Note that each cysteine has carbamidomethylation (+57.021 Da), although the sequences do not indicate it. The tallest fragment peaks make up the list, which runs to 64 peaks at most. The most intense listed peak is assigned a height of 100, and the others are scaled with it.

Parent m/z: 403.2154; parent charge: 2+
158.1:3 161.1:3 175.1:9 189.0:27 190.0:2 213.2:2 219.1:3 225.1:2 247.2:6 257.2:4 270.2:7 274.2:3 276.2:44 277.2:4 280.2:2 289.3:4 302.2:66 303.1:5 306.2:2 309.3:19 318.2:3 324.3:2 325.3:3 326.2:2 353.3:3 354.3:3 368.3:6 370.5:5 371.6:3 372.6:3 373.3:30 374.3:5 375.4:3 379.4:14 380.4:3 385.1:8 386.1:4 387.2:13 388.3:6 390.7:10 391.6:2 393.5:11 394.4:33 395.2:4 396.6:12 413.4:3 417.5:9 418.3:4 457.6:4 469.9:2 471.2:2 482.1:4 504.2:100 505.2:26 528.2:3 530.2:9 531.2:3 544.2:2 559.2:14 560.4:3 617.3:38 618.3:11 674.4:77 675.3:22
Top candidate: MGLVETR [98%]
Modified residues: none | Chemical formula: C33H60N10O11S | Theoretical neutral mass: 804.4164 Da | Precursor error: -0.2 ppm | Share of listed intensity explained: 68% | Bond coverage: 5 of 6 | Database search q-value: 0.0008 | Neutral mass: 804.416 Da
Identified fragments: 158.1: y1-NH3, 161.1: a2, 175.1: y1, 189.0: b2, 274.2: a3, 276.2: y2, 302.2: b3, 309.3: y5(2+), 387.2: y3-H2O, 394.4: parent-H2O(2+), 504.2: y4, 505.2: y4 13C, 530.2: b5, 531.2: b5 13C, 617.3: y5, 618.3: y5 13C, 674.4: y6, 675.3: y6 13C

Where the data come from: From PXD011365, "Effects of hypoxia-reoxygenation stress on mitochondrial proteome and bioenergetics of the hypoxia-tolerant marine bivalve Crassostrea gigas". Source species: Magallana gigas. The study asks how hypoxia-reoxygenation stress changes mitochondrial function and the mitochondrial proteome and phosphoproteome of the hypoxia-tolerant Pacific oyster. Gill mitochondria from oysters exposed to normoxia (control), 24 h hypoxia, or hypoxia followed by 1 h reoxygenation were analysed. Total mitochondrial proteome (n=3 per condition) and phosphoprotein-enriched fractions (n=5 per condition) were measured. Sample conditions: material: gill mitochondria; extract: phosphoprotein-enriched mitochondrial proteins. Proteins were subjected to digestion with trypsin. Fragments were measured at unit resolution, so match them within 0.5 m/z.